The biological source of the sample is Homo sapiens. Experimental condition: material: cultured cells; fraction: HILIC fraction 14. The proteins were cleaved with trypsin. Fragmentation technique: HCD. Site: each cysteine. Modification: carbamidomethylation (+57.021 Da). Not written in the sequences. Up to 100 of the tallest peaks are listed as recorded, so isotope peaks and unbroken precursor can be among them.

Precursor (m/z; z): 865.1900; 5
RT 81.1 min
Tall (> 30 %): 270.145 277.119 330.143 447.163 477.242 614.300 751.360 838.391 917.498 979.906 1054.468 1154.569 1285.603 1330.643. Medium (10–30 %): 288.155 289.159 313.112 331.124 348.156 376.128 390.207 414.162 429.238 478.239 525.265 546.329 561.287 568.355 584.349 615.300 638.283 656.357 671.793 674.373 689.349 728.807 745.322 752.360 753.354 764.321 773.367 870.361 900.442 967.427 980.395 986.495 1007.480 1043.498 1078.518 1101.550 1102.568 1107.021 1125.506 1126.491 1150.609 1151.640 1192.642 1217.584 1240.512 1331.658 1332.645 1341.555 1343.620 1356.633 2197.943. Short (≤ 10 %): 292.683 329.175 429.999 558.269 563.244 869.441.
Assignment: SSISSVLKDPDSNPYSLLDNTESDQTADTDASESHHSTNR selected as M+1, 0.60 or SSISSVLKDPDSNPYSLLDN(+0.98)TESDQTADTDASESHHSTNR, 0.20 or SSISSVLKDPDSNPYSLLDNTESDQ(+0.98)TADTDASESHHSTNR, 0.05
Protein match: RNA-binding protein FXR1 (FXR1, P51114) | Protein positions: 463-502 | Precursor neutral mass: 4320.914 Da (M+1 peak)
Peak identities for the leading candidate: 270.145 = b3-H2O; 288.155 = b3; 313.112 = internal DNT-H2O; 330.143 = internal PYS-H2O; 331.124 = internal DNT; 348.156 = internal PYS; 390.207 = y3; 414.162 = internal PDSN; 477.242 = y4; 561.287 = b6; 563.244 = y10²⁺; 614.300 = y5; 615.300 = y5 iso1; 656.357 = b7-H2O; 674.373 = b7; 689.349 = internal PYSLLD; 728.807 = y13²⁺; 751.360 = y6; 752.360 = y6 iso1; 764.321 = y14²⁺; 838.391 = y7; 870.361 = y16-NH3²⁺; 917.498 = b9; 967.427 = y8; 979.906 = y18²⁺; 1054.468 = y9; 1125.506 = y10; 1240.512 = y11; 1330.643 = b13; 1331.658 = b13 iso1; 1341.555 = y12